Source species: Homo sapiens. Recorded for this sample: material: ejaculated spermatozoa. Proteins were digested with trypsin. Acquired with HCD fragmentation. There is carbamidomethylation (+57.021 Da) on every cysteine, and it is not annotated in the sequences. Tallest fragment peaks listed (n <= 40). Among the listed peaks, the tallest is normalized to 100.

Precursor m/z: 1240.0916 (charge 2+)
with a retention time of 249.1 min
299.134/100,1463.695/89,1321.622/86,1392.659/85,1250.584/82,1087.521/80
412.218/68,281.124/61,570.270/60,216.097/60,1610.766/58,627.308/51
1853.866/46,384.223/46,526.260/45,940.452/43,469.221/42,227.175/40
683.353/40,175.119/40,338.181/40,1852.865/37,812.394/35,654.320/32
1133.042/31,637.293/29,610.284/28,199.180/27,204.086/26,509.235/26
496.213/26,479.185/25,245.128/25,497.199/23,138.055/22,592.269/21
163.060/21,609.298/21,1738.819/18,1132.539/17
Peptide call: TNPSNINQFAAAYFQELTMYR
Probability correct: 99%
Mods: none; Elemental formula: C111H163N29O34S; Matched intensity: 82%; Backbone bonds with an ion: 16 of 20; Source protein: Calcium-binding tyrosine phosphorylation-regulated protein (CABYR, O75952); Measured neutral mass: 2478.169 Da
What each peak is: 175.12 -> y1 | 216.10 -> b2 | 281.12 -> int(NPS-H2O) | 299.13 -> int(NPS) | 338.18 -> y2 | 412.22 -> int(PSNI) | 469.22 -> y3 | 496.21 -> b5-H2O | 497.20 -> b5-NH3 | 526.26 -> int(PSNIN) | 570.27 -> y4 | 609.30 -> b6-H2O | 610.28 -> b6-NH3 | 627.31 -> b6 | 654.32 -> int(PSNINQ) | 683.35 -> y5 | 812.39 -> y6 | 940.45 -> y7 | 1087.52 -> b10 | 1132.54 -> y19^2 | 1133.04 -> y19^2 iso1 | 1250.58 -> y9 | 1321.62 -> y10 | 1392.66 -> b13 | 1463.70 -> y12 | 1610.77 -> y13 | 1738.82 -> y14 | 1852.87 -> y15 | 1853.87 -> y15 iso1